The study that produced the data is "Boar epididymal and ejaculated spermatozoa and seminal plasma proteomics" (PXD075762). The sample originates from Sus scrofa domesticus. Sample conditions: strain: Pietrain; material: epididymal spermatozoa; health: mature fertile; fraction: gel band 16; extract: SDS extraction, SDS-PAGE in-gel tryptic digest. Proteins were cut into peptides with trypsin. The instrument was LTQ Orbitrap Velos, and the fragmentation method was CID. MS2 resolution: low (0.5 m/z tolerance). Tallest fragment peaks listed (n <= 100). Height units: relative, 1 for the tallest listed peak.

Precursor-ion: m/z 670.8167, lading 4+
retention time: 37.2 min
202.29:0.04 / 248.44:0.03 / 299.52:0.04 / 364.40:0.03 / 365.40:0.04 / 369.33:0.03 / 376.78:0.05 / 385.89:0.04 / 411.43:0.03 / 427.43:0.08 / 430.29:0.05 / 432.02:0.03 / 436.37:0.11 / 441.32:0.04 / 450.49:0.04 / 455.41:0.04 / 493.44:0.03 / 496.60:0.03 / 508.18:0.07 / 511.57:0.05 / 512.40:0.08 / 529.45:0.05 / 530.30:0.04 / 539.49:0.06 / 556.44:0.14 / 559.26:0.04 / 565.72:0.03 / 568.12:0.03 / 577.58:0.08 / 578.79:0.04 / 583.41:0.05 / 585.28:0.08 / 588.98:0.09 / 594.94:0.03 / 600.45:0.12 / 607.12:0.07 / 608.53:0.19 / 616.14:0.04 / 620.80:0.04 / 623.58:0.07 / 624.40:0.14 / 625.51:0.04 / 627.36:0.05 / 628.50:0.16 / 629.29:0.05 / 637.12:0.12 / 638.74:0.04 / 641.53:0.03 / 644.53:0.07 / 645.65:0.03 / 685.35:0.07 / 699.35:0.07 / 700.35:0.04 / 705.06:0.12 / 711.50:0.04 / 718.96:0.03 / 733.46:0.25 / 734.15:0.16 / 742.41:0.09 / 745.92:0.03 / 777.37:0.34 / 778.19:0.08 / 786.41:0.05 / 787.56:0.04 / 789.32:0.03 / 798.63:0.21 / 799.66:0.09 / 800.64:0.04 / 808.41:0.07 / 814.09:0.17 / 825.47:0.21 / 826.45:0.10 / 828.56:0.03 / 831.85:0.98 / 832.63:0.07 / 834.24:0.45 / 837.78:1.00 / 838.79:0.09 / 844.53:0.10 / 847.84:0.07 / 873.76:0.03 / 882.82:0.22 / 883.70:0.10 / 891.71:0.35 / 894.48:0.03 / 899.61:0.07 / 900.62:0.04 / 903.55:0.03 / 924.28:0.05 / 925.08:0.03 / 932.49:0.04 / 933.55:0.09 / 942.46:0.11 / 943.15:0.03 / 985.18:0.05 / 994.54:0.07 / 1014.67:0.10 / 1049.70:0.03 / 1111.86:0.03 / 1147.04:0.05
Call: GIAGREDVTDNSGYVSGYKGAGTYDK
Certainty: confident
Calculated monoisotopic mass: 2679.2413 Da; Intensity explained: 34%; Cleavages seen: 10 of 25; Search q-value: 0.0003; Order not shown by the fragments: G1-I2, G4-R5, E6-D7, N11-S12, Y14-A21, G22-K26
Ions assigned: 837.78 -> y24^3, 834.24 -> y16^2, 891.71 -> y17^2, 733.46 -> y14^2, 798.63 -> b8, 608.53 -> b12^2, 814.09 -> y23^3, 628.50 -> y18^3 or b13-NH3^2, 705.06 -> y13^2, 637.12 -> b13^2, 799.66 -> b8 M+1, 699.35 -> b7, 583.41 -> y5, 455.41 -> b5